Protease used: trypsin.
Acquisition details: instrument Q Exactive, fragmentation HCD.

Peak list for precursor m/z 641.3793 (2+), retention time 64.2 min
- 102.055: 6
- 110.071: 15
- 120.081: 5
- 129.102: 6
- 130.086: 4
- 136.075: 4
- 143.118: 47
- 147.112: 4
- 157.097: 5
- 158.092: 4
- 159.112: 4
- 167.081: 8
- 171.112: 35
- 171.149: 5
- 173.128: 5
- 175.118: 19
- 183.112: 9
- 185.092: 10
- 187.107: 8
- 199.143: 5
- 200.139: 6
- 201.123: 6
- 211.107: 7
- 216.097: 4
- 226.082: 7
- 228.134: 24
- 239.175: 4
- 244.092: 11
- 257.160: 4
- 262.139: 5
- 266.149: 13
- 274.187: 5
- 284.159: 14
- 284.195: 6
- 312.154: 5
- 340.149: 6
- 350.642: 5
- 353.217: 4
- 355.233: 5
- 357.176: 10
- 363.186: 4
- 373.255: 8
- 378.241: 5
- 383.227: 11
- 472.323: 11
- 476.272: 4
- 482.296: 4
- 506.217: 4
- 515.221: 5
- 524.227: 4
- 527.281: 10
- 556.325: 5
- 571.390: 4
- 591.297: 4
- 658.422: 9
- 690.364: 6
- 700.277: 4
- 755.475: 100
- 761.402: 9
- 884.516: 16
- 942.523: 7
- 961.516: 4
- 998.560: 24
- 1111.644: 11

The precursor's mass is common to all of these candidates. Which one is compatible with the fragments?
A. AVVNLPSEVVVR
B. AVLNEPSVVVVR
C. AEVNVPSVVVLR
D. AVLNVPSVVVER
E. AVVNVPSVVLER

Chosen: B (AVLNEPSVVVVR). Looking at matched b and y ions, we get 7 for A, 15 for B, 1 for C, 7 for D and 4 for E.

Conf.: 99%
Fragment annotation:
175.118: y1
274.187: y2
373.255: y3
472.323: y4
571.390: y5
658.422: y6
755.475: y7
378.241: y7++
884.516: y8
998.560: y9
1111.644: y10
556.325: y10++
171.112: b2
284.195: b3
527.281: b5
158.092: y1-NH3
257.160: y2-NH3
143.118: a2
157.097: int. PS-CO
159.112: int. SV-CO
167.081: int. PS-H2O
171.149: int. VV-CO
185.092: int. PS
187.107: int. SV
199.143: int. VV
200.139: int. LN-CO
216.097: int. NE-CO
226.082: int. NE-H2O
228.134: int. LN
244.092: int. NE
266.149: int. PSV-H2O
284.159: int. PSV
357.176: int. LNE
383.227: int. PSVV
482.296: int. PSVVV
102.055: immonium E
Likely also present: EEAHHNLESLAVDLTDK (3+, m/z 640.98): y1 147.112, y2 262.139, y3 363.186, y4 476.272, y5 591.297, y6 690.364, y7 761.402, y9 961.516